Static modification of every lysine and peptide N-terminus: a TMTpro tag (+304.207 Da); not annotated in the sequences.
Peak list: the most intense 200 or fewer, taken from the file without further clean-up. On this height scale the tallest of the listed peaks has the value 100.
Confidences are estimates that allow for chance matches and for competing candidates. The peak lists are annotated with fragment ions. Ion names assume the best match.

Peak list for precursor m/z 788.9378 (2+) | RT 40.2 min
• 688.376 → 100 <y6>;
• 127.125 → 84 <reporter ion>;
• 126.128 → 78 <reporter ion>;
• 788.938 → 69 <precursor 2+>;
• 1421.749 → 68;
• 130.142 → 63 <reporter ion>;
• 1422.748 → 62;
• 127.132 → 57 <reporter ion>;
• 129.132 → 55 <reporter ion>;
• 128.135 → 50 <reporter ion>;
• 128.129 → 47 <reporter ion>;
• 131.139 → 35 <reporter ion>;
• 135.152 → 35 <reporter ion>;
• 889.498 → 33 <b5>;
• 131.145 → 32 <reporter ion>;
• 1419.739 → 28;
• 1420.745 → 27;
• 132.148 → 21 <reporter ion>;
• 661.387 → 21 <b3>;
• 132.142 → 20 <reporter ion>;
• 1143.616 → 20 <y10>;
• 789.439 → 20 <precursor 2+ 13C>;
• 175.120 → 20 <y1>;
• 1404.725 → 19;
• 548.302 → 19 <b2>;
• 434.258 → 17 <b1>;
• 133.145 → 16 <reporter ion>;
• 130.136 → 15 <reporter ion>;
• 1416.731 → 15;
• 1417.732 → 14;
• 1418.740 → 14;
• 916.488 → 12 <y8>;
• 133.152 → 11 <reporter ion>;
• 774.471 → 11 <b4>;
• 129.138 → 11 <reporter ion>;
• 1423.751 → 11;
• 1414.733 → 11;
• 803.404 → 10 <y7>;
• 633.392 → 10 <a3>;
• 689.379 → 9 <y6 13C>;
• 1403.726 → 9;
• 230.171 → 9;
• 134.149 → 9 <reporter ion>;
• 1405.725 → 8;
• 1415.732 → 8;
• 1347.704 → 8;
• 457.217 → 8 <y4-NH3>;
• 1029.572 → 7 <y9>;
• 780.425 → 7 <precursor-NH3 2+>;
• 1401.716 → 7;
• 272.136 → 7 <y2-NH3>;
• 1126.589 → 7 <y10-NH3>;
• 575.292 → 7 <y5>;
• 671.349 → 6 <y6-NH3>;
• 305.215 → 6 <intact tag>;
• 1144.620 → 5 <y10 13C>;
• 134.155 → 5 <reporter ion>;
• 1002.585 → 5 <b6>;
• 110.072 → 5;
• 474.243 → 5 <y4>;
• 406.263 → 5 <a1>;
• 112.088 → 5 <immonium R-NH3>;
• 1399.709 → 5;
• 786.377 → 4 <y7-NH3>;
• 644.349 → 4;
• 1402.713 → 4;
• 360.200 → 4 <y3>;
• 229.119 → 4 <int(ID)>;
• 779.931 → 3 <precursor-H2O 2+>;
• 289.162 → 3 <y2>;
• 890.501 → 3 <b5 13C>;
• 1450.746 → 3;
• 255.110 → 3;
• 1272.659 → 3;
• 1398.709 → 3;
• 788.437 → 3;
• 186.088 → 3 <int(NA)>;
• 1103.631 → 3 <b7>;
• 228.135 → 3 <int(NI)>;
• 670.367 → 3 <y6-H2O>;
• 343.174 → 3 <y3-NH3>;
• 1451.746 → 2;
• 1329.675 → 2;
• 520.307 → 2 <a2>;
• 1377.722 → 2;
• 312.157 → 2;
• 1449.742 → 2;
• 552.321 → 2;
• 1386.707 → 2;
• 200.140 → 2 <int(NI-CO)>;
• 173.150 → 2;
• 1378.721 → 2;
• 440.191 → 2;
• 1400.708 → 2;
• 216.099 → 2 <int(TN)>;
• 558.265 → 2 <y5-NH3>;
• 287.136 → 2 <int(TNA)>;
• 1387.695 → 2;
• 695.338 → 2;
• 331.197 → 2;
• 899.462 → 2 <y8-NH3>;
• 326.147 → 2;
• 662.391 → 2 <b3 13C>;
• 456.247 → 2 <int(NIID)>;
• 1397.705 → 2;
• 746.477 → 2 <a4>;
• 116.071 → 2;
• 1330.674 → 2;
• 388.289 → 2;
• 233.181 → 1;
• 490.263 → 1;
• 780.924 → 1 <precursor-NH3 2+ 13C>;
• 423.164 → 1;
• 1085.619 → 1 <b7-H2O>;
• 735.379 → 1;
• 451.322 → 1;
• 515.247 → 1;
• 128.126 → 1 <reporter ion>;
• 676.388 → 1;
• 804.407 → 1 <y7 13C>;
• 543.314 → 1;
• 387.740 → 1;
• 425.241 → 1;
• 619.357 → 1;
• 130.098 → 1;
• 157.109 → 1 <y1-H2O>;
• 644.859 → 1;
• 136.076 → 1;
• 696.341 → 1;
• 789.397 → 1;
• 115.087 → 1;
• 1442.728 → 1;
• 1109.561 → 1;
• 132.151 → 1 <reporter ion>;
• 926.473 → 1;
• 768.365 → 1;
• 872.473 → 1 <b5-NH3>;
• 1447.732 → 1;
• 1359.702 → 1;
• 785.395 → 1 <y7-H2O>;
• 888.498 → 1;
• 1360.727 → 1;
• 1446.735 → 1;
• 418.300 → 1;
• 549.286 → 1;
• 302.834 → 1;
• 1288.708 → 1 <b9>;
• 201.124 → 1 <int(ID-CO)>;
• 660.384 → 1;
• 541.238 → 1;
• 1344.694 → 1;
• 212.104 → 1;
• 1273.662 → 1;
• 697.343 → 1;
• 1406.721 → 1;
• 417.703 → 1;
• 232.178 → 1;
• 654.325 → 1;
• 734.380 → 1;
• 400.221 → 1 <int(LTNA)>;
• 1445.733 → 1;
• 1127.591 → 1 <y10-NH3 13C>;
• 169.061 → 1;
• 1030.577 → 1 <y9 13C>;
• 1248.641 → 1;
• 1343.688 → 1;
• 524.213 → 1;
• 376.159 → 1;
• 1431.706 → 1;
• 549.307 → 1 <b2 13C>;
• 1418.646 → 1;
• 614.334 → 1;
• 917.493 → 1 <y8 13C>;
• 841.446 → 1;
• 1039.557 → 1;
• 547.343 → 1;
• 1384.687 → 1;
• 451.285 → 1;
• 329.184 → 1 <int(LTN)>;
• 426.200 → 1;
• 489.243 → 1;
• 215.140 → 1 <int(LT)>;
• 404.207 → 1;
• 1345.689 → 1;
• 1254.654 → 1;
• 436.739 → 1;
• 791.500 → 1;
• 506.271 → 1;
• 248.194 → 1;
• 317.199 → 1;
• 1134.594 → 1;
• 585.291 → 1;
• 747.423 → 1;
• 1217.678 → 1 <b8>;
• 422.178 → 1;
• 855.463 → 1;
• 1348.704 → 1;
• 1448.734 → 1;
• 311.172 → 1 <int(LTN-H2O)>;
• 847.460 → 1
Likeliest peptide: ENIIDLTNANR (very high, 99%)
Chemical formula: C60[13C]7H114N18[15N]2O23; Theoretical neutral mass: 1575.8541 Da; Precursor mass error: +4.4 ppm; Bonds covered: 10 of 10; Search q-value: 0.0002; Protein: Major urinary protein 20 (Mup20, Q5FW60); Residues: 165-175; Precursor neutral mass: 1575.861 Da; Order not fixed by the main ion series: none

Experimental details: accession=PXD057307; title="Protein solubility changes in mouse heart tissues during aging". The sample analysed here came from Mus musculus. Sample details: material: heart tissue; fraction: 31. The proteins were cleaved with trypsin. Run on Q Exactive HF, fragmented with HCD.